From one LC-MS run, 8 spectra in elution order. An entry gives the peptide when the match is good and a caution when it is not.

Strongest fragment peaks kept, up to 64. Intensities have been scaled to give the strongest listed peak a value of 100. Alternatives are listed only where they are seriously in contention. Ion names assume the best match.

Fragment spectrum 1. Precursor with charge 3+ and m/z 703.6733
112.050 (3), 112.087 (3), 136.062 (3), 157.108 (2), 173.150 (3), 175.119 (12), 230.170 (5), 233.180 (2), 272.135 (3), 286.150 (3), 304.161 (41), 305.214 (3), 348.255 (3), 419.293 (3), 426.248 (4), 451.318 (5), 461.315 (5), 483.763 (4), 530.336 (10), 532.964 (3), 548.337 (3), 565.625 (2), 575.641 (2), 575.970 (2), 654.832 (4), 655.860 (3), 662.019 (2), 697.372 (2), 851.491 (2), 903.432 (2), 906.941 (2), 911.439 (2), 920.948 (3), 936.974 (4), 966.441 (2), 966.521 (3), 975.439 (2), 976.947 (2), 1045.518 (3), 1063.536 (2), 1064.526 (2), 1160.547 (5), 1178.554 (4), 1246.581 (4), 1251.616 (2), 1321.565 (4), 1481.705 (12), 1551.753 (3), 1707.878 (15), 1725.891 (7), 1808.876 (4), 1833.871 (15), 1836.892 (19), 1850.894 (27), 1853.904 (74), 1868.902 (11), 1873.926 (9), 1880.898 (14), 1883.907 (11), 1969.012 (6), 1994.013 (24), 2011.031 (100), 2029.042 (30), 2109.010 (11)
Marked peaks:
175.119,y1 +R
304.161,y2 +E
851.491,y4 +K[TMTpro]D
426.248,y4²⁺
966.521,y5 +D
483.763,y5²⁺
1481.705,y10
461.315,b1 +[TMTpro]-R
903.432,b10²⁺
157.108,y1-H2O
286.150,y2-H2O
1063.536,y6-H2O
1064.526,y6-NH3
530.336,b2-H3PO4
1045.518,b7-H3PO4
1160.547,b8-H3PO4
1707.878,b10-H3PO4
697.372,a3
2109.010,p
112.087,R-NH3 immonium
305.214,intact tag
Assignment: [TMTpro]-RS[Phospho]PSSEDDK[TMTpro]DER (85%); else [TMTpro]-RSPS[Phospho]SEDDK[TMTpro]DER (5%); else [TMTpro]-RSPSS[Phospho]EDDK[TMTpro]DER (5%)
Localization is not certain.

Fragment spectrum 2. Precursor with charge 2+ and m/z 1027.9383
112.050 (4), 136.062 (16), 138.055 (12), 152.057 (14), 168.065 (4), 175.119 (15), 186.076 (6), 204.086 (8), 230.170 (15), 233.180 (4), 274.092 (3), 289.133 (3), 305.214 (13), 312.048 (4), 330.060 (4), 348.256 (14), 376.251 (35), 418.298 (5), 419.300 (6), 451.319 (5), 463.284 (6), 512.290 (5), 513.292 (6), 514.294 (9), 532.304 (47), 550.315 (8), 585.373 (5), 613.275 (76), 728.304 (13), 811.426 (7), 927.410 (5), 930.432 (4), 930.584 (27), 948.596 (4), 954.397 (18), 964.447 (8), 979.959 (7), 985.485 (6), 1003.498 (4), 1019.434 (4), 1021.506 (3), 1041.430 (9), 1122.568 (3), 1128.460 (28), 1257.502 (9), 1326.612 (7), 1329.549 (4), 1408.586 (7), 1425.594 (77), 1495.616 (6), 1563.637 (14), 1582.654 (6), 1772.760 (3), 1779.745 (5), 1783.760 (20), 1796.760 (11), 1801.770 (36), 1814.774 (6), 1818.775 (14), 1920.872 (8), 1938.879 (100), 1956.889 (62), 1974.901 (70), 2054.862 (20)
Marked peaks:
175.119,y1 +R
613.275,y5
728.304,y6 +D
954.397,y8 +PE
1041.430,y9 +S
1128.460,y10 +S
1257.502,y11 +E
1425.594,y13 +PA
376.251,b1 +[TMTpro]-A
463.284,b2 +S
927.410,b6
289.133,y2-NH3
532.304,b3-H3PO4
1003.498,b8-H3PO4
348.256,a1
2054.862,p
305.214,intact tag
Assignment: [TMTpro]-ASS[Phospho]PAESSPEDSGYMR (99%)

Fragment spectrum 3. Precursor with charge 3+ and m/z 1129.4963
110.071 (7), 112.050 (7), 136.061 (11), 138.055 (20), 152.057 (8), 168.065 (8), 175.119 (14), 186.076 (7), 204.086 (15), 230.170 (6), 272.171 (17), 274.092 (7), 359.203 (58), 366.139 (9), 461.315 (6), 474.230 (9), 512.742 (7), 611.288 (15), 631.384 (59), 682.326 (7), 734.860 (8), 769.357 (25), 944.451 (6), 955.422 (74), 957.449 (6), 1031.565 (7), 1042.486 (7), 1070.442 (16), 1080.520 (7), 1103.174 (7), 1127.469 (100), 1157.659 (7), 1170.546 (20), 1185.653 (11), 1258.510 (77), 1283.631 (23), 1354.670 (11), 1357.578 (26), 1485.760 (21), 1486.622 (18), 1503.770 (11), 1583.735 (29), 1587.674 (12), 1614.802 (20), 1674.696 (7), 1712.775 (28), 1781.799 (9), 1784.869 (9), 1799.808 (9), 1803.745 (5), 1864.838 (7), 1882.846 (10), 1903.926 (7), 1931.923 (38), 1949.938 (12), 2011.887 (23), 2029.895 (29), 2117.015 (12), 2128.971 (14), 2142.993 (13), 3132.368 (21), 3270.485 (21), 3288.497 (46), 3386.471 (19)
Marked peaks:
175.119,y1 +R
272.171,y2 +P
359.203,y3 +S
474.230,y4 +D
611.288,y5 +H
682.326,y6 +A
769.357,y7 +S
955.422,y9 +GE
1070.442,y10 +D
1127.469,y11 +G
1258.510,y12 +M
1357.578,y13 +V
1486.622,y14 +E
1587.674,y15 +T
1674.696,y16 +S
1803.745,y17 +E
461.315,b1 +[TMTpro]-R
1042.486,b6
1170.546,b8 +GA
1283.631,b9 +L
1354.670,b10 +A
734.860,b11²⁺ +N
1583.735,b12 +D
1712.775,b13 +E
1799.808,b14 +S
2029.895,b16 +TE
2128.971,b17 +V
631.384,b3-H3PO4
512.742,b6-H2O²⁺
1185.653,b9-H3PO4
1485.760,b12-H3PO4
1614.802,b13-H3PO4
1781.799,b14-H2O
1882.846,b15-H2O
1931.923,b16-H3PO4
2011.887,b16-H2O
3386.471,p
110.071,H immonium
Assignment: [TMTpro]-RTS[Phospho]PSEGALANDESTEVMGDGESAHDSPR (85%); else [TMTpro]-RT[Phospho]SPSEGALANDESTEVMGDGESAHDSPR (5%)
Localization is not certain.

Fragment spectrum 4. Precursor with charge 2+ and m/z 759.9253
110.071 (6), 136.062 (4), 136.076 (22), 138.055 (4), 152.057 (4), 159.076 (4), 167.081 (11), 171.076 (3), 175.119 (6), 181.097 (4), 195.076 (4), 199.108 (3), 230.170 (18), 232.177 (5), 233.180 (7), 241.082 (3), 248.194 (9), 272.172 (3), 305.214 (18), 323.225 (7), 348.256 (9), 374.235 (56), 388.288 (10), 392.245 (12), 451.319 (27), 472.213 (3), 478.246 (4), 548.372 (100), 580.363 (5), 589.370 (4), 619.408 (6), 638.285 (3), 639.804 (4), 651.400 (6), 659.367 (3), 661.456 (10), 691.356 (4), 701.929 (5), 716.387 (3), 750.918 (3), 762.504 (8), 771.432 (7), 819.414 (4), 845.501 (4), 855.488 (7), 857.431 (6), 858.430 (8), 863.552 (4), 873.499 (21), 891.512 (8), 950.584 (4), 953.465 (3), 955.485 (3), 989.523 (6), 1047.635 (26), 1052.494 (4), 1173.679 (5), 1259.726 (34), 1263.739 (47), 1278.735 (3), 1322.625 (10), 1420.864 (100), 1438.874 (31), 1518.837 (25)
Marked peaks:
451.319,y1 +K[TMTpro]
548.372,y2 +P
661.456,y3 +L
762.504,y4 +T
863.552,y5 +T
950.584,y6 +S
1047.635,y7 +P
472.213,b1 +[TMTpro]-S[Phospho]
638.285,b3-H2O
659.367,b4-H3PO4
873.499,b6-H3PO4
953.465,b6-H2O
750.918,p-H2O²⁺
1518.837,p
305.214,intact tag
Assignment: [TMTpro]-S[Phospho]PSTTLPK[TMTpro] (99%)

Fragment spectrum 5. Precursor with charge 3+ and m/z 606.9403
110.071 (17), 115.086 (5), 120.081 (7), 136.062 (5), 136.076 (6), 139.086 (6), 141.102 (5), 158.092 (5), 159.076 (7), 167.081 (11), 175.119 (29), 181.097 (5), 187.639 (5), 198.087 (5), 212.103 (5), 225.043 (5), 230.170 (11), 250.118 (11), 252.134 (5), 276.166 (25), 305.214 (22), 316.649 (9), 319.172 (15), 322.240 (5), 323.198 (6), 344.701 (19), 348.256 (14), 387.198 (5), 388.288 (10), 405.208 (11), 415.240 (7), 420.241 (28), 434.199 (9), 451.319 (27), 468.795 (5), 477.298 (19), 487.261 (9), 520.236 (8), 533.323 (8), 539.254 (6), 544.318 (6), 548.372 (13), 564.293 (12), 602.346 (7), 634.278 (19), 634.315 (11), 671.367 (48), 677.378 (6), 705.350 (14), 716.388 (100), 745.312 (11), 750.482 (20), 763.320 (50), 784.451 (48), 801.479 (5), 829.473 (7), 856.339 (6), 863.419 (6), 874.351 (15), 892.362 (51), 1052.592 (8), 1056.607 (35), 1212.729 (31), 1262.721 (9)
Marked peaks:
175.119,y1 +R
276.166,y2 +T
405.208,y3 +E
520.236,y4 +D
634.278,y5 +N
763.320,y6 +E
892.362,y7 +E
420.241,b1 +[TMTpro]-D
533.323,b2 +I
158.092,y1-NH3
387.198,y3-H2O
745.312,y6-H2O
874.351,y7-H2O
602.346,b3-H3PO4
716.388,b4-H3PO4
829.473,b5-H3PO4
305.214,intact tag
Assignment: [TMTpro]-DIS[Phospho]NLEENDETR (99%)

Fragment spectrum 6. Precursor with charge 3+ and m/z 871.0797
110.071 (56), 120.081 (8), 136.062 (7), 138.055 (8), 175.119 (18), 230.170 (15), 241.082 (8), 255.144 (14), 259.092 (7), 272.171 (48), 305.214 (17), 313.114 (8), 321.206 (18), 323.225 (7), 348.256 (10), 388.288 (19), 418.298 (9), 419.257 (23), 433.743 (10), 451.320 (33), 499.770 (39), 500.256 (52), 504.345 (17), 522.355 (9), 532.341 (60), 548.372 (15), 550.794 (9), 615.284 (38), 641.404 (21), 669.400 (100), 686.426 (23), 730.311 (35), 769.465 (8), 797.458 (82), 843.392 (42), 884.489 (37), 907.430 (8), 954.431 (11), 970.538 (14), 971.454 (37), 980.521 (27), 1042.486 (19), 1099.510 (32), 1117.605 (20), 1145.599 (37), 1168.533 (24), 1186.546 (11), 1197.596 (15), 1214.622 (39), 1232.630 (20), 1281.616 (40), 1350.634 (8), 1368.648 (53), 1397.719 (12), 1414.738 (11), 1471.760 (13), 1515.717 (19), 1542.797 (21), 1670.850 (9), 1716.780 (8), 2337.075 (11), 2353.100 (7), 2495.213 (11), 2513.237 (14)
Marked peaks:
175.119,y1 +R
272.171,y2 +P
500.256,y4 +NN
615.284,y5 +D
730.311,y6 +D
843.392,y7 +I
971.454,y8 +Q
1042.486,y9 +A
1099.510,y10 +G
419.257,b1 +[TMTpro]-N
532.341,b2 +L
669.400,b3 +H
797.458,b4 +Q
884.489,b5 +S
499.770,b6²⁺ +N
1145.599,b7 +F
1232.630,b8 +S
255.144,y2-NH3
954.431,y8-NH3
1168.533,y11-H3PO4
1281.616,y12-H3PO4
1368.648,y13-H3PO4
1515.717,y14-H3PO4
1716.780,y16-H3PO4
433.743,b5-H2O²⁺
980.521,b6-H2O
1214.622,b8-H2O
1414.738,b10-H3PO4
1471.760,b11-H3PO4
1542.797,b12-H3PO4
1670.850,b13-H3PO4
504.345,a2
641.404,a3
769.465,a4
1117.605,a7
110.071,H immonium
120.081,F immonium
305.214,intact tag
Assignment: [TMTpro]-NLHQSNFSLS[Phospho]GAQIDDNNPR (99%)

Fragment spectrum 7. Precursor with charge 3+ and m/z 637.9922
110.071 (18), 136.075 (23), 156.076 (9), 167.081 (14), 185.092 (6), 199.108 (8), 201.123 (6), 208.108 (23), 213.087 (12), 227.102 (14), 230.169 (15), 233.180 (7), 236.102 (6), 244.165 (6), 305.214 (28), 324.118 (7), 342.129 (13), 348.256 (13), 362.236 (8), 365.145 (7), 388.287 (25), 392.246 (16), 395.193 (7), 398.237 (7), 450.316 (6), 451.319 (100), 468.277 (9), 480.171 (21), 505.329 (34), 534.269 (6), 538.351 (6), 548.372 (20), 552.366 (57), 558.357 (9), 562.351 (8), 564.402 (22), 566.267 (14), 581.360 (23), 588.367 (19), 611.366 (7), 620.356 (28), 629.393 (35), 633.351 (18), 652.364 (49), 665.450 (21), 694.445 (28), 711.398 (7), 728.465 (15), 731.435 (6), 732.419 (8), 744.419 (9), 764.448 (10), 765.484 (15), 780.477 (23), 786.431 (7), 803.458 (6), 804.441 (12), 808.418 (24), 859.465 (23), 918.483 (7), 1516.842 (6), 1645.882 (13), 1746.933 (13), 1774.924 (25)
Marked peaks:
451.319,y1 +K[TMTpro]
552.366,y2 +T
665.450,y3 +L
780.477,y4 +D
392.246,b1 +[TMTpro]-S
505.329,b2 +L
652.364,b3 +M[Oxidation]
588.367,b3-CH4SO
808.418,b5-H3PO4
324.118,PED-H2O internal
342.129,PED internal
305.214,intact tag
Assignment: [TMTpro]-SLM[Oxidation]SS[Phospho]PEDLTK[TMTpro] (85%); else [TMTpro]-SLM[Oxidation]S[Phospho]SPEDLTK[TMTpro] (10%)
Localization is not certain.

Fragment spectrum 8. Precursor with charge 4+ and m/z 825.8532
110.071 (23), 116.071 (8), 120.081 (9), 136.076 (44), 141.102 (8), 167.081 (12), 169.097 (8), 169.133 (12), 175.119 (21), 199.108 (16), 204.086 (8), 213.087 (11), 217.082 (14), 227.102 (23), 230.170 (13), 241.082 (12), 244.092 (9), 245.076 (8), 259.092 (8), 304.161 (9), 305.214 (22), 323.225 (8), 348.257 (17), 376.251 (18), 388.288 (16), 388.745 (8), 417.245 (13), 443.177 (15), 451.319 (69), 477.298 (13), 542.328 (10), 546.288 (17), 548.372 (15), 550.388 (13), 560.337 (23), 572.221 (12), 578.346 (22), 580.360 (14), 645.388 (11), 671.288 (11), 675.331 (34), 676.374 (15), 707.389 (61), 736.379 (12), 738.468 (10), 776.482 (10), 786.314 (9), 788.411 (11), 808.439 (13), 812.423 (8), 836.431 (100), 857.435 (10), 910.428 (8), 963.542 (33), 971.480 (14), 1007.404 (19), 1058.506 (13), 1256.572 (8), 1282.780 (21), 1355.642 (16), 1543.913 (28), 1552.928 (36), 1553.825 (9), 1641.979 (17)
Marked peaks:
175.119,y1 +R
304.161,y2 +E
417.245,y3 +L
546.288,y4 +E
675.331,y5 +E
788.411,y6 +I
376.251,b1 +[TMTpro]-A
477.298,b2 +T
578.346,b3 +T
707.389,b4 +E
836.431,b5 +E
857.435,y7-H3PO4
971.480,y8-H3PO4
1058.506,y9-H3PO4
560.337,b3-H2O
348.257,a1
808.439,a5
443.177,PETD internal
572.221,PETDE internal
671.288,PETDEV internal
305.214,intact tag
Assignment: [TMTpro]-ATTEEPETDEVDQVS[Phospho]ESNS[Phospho]IEELER (80%); else [TMTpro]-ATTEEPET[Phospho]DEVDQVSESNS[Phospho]IEELER (15%)
Localization is not certain.

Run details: Sample species: Rattus norvegicus. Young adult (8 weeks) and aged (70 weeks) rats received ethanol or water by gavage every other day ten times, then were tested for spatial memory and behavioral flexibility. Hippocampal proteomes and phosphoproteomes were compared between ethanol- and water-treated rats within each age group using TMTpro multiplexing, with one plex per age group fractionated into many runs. Digestion of the proteins employed trypsin. Instrument | Q Exactive HF.